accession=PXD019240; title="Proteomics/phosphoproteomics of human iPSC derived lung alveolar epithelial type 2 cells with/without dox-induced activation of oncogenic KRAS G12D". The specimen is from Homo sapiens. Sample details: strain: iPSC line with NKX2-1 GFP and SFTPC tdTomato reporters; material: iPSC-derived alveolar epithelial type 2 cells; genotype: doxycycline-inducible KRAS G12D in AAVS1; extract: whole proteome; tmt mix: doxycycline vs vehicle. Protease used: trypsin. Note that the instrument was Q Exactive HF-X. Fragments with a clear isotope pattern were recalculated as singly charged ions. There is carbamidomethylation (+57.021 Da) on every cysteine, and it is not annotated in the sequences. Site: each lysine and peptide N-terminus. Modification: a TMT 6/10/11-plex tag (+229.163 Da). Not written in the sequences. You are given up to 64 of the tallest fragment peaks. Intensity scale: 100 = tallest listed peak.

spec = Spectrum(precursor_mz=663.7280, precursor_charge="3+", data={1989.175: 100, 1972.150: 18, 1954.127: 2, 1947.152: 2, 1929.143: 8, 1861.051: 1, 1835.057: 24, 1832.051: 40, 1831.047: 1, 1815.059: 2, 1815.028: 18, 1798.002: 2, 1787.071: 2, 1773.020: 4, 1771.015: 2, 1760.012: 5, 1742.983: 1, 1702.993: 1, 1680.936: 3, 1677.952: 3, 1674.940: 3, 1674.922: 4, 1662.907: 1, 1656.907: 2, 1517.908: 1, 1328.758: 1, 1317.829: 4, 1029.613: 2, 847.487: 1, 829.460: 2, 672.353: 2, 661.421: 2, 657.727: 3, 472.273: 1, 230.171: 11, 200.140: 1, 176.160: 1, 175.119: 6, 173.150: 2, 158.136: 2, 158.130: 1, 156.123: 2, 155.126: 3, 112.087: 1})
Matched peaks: immonium R-NH3 = 112.087 | y1+ = 175.119 | tag ion = 230.171 | b3+ = 472.273 | precursor-H2O+++ = 657.727 | y3+ = 661.421 | b5+ = 672.353 | y5+ = 847.487 | b6+ = 1029.613 | y7+ = 1317.829 | b9+ = 1328.758 | y9+ = 1517.908 | y11+ = 1702.993 | a11+ = 1787.071 | b11+ = 1815.059 | precursor+ = 1989.175
Putative IDs:
  GGQAEKLGEKER | 90%
Modifications: only the fixed ones | Formula: C77[13C]12H152N21[15N]3O26 | Monoisotopic mass: 1988.1623 Da | Precursor mass error: -0.1 ppm | Intensity explained: 47% | Bond coverage: 7 of 11 | Protein match: Phenylalanine--tRNA ligase alpha subunit (FARSA, Q9Y285) | Residues: 145-156 | Organism: Homo sapiens